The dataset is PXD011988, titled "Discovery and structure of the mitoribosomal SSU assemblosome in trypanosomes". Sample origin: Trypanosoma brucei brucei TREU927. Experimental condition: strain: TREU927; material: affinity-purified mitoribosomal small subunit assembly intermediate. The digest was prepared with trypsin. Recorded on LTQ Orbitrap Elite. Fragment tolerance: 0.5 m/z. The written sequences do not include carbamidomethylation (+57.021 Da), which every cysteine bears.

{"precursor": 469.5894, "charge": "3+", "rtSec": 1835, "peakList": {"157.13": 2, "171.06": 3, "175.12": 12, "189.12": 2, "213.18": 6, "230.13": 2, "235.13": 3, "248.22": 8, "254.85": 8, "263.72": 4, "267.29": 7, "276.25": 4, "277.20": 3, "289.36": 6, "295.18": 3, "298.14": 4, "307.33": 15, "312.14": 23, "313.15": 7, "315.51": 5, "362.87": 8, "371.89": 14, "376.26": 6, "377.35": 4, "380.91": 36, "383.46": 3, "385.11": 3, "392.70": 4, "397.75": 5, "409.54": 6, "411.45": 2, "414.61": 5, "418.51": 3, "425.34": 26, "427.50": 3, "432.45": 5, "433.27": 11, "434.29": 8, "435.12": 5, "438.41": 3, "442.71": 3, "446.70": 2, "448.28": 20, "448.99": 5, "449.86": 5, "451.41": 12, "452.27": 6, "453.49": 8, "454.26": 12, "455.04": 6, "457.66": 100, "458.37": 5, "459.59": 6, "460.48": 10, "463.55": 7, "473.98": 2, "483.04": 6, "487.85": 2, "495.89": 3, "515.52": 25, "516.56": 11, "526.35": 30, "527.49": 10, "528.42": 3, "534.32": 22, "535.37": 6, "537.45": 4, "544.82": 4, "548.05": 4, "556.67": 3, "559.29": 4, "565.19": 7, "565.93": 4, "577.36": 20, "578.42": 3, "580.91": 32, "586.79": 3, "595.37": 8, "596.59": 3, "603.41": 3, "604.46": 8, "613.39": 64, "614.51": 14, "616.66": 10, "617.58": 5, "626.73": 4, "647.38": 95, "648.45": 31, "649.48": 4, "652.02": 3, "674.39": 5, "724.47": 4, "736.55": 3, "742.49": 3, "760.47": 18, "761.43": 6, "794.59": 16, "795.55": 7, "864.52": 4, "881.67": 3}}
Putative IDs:
1. RFETLFSTLHR	very high, 99%
Chemical formula: C64H99N19O17; Calculated mass: 1405.7466 Da; Precursor error: -0.2 ppm; Matched intensity: 45%; Backbone bonds with an ion: 8 of 10; Neutral mass: 1405.746 Da; Order not shown by the fragments: R1-E3
What each peak is: 175.12: y1, 276.25: a2, 307.33: y5²⁺, 312.14: y2, 371.89: y6-H2O²⁺, 380.91: y6²⁺, 425.34: y3, 433.27: b3, 487.85: y8²⁺, 526.35: y4, 527.49: y4 isotope, 534.32: b4, 535.37: b4 isotope, 613.39: y5, 614.51: y5 isotope, 647.38: b5, 648.45: b5 isotope, 760.47: y6, 761.43: y6 isotope, 794.59: b6, 795.55: b6 isotope